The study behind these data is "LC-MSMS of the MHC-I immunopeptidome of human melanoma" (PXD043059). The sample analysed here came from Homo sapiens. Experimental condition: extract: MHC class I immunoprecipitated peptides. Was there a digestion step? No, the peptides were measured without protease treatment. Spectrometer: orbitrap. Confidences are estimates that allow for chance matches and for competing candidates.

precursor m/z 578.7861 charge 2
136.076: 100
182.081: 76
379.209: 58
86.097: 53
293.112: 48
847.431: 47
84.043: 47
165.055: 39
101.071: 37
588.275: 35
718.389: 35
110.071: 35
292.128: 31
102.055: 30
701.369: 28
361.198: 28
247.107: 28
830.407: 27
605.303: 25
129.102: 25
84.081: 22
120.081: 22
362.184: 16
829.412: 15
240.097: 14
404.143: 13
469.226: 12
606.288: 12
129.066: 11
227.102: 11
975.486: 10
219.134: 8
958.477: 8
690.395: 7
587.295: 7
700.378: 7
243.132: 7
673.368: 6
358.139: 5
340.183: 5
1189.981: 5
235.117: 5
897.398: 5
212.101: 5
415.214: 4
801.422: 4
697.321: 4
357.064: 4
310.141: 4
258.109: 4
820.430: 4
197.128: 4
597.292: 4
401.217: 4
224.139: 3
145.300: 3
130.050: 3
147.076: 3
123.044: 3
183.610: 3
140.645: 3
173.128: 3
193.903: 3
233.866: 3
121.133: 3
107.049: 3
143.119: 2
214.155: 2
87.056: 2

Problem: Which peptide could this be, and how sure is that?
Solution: QLHPELEQY 99%

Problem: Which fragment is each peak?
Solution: y1 182.081 | y2 310.141 | b3 379.209 | b5 605.303 | b6 718.389 | b7 847.431 | b8 975.486 | y2-H2O 292.128 | y2-NH3 293.112 | b2-H2O 224.139 | b3-H2O 361.198 | b3-NH3 362.184 | b5-H2O 587.295 | b5-NH3 588.275 | b6-H2O 700.378 | b6-NH3 701.369 | b7-H2O 829.412 | b7-NH3 830.407 | b7-H2O^2 415.214 | a1 101.071 | a2 214.155 | a6 690.395 | PE internal 227.102 | HP internal 235.117 | EQ-H2O internal 240.097 | EL internal 243.132 | EQ internal 258.109 | PELE internal 469.226 | Imm-E-H2O 84.043 | Imm-L/I 86.097 | Imm-E 102.055 | Imm-H 110.071 | Imm-Y 136.076

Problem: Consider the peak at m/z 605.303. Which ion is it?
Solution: The signal at m/z 605.303 corresponds to b5, namely the first 5 residues (QLHPE), charge 1+.

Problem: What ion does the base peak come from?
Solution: Ion Imm-Y is the peak at m/z 136.076: the immonium ion of tyrosine.

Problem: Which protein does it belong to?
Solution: Intraflagellar transport protein 70B (IFT70B, Q8N4P2), residues 73 to 81 (shared; other genes: 1).